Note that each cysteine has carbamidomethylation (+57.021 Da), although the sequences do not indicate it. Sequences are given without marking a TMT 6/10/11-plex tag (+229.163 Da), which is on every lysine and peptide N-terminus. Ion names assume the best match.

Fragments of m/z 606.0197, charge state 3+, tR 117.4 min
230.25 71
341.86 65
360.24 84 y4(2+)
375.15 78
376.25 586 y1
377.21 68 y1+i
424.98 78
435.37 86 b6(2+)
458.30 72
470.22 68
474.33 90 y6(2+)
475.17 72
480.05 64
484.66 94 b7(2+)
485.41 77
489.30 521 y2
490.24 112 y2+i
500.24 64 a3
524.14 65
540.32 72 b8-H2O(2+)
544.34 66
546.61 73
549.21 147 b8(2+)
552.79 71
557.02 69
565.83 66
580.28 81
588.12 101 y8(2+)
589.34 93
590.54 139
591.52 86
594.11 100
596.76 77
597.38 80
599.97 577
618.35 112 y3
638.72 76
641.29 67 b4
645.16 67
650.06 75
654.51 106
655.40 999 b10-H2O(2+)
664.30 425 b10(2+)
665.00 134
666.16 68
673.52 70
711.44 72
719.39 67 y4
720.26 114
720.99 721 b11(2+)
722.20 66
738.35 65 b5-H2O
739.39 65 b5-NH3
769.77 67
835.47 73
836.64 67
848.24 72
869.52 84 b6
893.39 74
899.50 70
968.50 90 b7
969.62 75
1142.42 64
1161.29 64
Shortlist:
* SPNLDLVETEIK (prob. 99%)
Mods: only the fixed ones
Formula: C75[13C]8H140N16[15N]2O26
Calculated monoisotopic mass: 1815.0395 Da
Error: -1.2 ppm
Matched intensity: 56%
Bond coverage: 7 of 11
Organism: Homo sapiens

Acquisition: Sample species: Homo sapiens. Peptides were produced with trypsin as the protease. Setup: Orbitrap Fusion, CID. The fragment scans are low resolution (about ±0.5 m/z).